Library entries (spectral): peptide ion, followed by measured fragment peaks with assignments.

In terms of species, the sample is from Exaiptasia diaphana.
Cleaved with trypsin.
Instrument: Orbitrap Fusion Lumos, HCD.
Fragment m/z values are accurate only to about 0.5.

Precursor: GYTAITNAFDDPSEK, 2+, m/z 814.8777
'460.20': 100 y4
'1123.37': 65 y10
'375.11': 47 b4-H2O
'1124.36': 43 y10 isotope
'129.08': 41 y1-H2O
'136.07': 39 immonium Y
'304.16': 37 b3-H2O
'1022.33': 31 y9
'837.26': 30 y7
'322.10': 28 b3
'193.15': 26 a2
'908.33': 26 y8
'690.23': 25 y6
'175.10': 24
'120.13': 23 immonium F
'393.07': 22 b4
'575.19': 22 y5
'708.09': 21
'185.11': 21
'159.04': 20
'130.10': 20
'461.13': 20 y4 isotope
'221.09': 19 b2
'1236.44': 19 y11
'442.18': 19 y4-H2O
'258.11': 19 y2-H2O
'147.03': 18 y1
'476.23': 18
'1023.31': 18 y9 isotope
'796.42': 17
'363.09': 16 y3
'848.29': 16
'276.16': 16 y2
'1039.42': 15
'940.30': 15
'244.15': 15
'691.27': 15
'186.10': 15
'215.12': 15
'187.17': 15
Estimated probability: 0.99

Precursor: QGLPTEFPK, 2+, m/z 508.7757
'718.24': 100 y6
'359.80': 95 y6 2+
'244.15': 72 y2
'173.09': 68
'143.04': 59
'719.27': 59 y6 isotope
'500.30': 54
'499.64': 53 precursor-H2O 2+
'129.03': 48 y1-H2O
'136.01': 43
'299.09': 40 b3
'185.99': 33 b2
'147.01': 33 y1
'816.20': 33
'391.24': 32 y3
'401.56': 31
'755.27': 30 b7-H2O
'120.08': 25 immonium F
'475.17': 23
'621.21': 22 y5
'282.12': 21 b3-NH3
'167.99': 21 b2-H2O
'705.27': 20
'187.08': 20
'520.29': 20 y4
'608.26': 19 b6-H2O
'226.09': 19 y2-H2O
'201.07': 17
'817.20': 17
'501.19': 17
'802.40': 16
'185.07': 16
'328.04': 15
'129.99': 15
'169.01': 14
'589.91': 13
'245.15': 13
'158.90': 13
'175.09': 13
'281.09': 13 b3-H2O
Estimated probability: 0.99